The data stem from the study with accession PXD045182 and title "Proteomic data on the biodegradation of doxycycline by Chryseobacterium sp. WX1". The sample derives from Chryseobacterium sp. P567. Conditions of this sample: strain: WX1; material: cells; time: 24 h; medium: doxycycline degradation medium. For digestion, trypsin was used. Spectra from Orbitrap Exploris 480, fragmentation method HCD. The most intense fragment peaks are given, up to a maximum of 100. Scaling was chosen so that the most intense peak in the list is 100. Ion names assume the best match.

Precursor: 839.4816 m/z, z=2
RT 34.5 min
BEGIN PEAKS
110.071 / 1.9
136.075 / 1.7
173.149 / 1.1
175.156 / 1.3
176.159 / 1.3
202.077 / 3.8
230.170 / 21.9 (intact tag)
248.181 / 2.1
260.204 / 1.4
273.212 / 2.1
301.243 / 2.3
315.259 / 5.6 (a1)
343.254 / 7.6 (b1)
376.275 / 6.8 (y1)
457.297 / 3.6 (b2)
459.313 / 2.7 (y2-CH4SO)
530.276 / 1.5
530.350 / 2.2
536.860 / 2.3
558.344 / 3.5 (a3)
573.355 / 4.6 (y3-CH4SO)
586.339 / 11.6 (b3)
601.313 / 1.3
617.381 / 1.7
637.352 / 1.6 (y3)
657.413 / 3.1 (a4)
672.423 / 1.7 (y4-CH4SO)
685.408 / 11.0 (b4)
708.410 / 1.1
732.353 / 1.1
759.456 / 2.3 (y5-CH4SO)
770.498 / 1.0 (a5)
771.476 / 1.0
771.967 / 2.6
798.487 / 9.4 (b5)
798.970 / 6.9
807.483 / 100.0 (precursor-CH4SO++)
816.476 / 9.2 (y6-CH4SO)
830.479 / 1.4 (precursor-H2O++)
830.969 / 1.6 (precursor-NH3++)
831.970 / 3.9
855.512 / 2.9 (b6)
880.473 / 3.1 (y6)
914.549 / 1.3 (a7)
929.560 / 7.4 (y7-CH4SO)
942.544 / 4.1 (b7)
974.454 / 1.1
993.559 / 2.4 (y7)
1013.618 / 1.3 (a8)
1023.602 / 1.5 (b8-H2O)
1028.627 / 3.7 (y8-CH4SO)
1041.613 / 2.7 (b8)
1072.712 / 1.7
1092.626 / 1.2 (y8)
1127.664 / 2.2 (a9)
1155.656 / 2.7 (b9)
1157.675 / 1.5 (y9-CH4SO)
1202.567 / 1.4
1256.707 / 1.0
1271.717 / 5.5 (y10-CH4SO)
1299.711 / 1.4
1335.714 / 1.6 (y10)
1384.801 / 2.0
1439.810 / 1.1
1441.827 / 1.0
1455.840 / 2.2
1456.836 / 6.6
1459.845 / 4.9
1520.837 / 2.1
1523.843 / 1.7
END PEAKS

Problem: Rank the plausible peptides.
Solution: (+229.16)-INEVLGSVNM(+15.99)K(+229.16) [99%]

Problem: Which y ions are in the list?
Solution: y1, y3, y6, y7, y8 and y10.

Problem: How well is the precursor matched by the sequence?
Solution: The computed m/z is 839.4841; the error is therefore -3.0 ppm.